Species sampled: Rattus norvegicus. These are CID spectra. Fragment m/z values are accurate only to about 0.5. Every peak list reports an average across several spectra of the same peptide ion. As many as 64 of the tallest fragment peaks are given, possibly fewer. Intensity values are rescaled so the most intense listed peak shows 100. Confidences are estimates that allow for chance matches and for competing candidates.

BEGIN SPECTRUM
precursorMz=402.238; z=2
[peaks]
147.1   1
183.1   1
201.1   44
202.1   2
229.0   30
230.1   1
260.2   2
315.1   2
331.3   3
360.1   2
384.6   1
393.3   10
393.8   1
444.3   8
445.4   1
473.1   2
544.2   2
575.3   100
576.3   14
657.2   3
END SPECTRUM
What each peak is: 147.1 y1 +K; 331.3 y3 +AL; 444.3 y4 +L; 575.3 y5 +M; 229.0 b2 +EV; 360.1 b3 +M; 544.2 b5 +LA; 201.1 a2; 393.3 precursor-H2O++; 445.4 y4 13C; 576.3 y5 13C
Sequence: EVMLALK [high]
Modified residues: none; Theoretical neutral mass: 802.4623 Da